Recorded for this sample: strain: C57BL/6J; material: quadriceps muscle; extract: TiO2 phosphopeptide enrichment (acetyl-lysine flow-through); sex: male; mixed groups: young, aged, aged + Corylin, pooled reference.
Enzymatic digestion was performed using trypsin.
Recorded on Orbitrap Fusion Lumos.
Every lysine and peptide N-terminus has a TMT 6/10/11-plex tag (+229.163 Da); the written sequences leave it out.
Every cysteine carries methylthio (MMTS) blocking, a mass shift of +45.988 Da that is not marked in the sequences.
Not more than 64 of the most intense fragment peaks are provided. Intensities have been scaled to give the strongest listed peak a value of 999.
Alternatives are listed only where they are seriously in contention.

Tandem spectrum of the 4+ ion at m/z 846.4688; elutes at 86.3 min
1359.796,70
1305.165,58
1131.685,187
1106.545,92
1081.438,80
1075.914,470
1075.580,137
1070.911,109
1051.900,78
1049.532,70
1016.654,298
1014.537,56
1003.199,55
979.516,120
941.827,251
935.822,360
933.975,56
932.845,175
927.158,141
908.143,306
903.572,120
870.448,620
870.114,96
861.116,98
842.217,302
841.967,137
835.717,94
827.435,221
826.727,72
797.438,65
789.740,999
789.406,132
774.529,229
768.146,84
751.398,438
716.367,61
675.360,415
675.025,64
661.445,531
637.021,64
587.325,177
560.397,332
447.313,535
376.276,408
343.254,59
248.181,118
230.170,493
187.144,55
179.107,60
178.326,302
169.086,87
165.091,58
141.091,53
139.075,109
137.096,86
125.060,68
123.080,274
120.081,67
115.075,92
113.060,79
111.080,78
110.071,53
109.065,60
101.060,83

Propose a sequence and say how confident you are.
LEDECSELKKDIDDLELTLAK
Probability correct: 0.99

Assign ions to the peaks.
b14^3 789.740
b16^3 870.448
y2 447.313
y4 661.445
intact tag 230.170
b13^3 751.398
b11^3 675.360
y1 376.276
y3 560.397
b17^3 908.143
prec-NH3^4 842.217
y7 1016.654
b18^3 941.827
y5 774.529
b15^3 827.435
y8 1131.685
b3 587.325
y18^3 932.845
prec-H2O^4 841.967
b19^3 979.516
y6 903.572
y14^3 768.146
b7 1081.438
y10 1359.796
b10^3 637.021
b4 716.367
b1 343.254
b16^2 1305.165
b20^3 1003.199

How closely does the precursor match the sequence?
Referenced to the computed m/z of 846.4681, the error is +0.8 ppm.